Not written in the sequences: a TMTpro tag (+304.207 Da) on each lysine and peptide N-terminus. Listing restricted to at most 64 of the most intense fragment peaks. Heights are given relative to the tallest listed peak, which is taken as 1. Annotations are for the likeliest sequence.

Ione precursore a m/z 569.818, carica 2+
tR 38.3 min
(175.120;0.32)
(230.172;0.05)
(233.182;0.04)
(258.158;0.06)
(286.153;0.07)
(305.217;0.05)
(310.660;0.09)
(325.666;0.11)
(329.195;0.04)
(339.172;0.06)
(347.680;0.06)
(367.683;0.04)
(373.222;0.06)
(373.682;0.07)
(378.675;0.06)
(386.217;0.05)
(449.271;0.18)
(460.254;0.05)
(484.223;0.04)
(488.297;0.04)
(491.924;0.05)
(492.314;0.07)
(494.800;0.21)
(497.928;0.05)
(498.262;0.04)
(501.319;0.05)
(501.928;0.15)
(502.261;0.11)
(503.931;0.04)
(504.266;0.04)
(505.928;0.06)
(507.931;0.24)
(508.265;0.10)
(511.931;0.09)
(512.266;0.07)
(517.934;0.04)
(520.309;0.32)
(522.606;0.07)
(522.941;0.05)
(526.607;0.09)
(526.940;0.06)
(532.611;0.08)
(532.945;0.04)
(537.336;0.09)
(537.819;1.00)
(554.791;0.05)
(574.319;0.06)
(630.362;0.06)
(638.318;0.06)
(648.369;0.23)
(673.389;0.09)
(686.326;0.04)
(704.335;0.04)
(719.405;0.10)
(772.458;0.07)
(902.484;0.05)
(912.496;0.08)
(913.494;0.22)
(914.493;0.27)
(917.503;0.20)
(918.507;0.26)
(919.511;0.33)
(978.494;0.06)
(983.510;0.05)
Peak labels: {"175.120": "y1 +R", "501.319": "y4 +VVQ", "630.362": "y5 +E", "638.318": "b3 +GM[Oxidation]E", "286.153": "y2-NH3", "574.319": "b3-CH4SO", "673.389": "b4-CH4SO", "537.819": "parent-CH4SO++", "305.217": "intact tag"}
Proposed peptides:
1) GM[Oxidation]EVVQR (90%)
Modified residues: oxidation on M2
Theoretical neutral mass: 1137.6137 Da
Matched intensity: 25%
Bond coverage: 3 of 6
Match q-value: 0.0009
Species: Mus musculus
Observed mass: 1137.621 Da
Stretches of unproven order: G1-M2, V4-Q6

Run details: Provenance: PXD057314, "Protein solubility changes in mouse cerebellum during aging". The sample was prepared from Mus musculus. Conditions of this sample: run type: fraction series; material: cerebellum; fraction: 54. Protease used: trypsin. Fragment spectra were generated by HCD and measured on Orbitrap Exploris 480.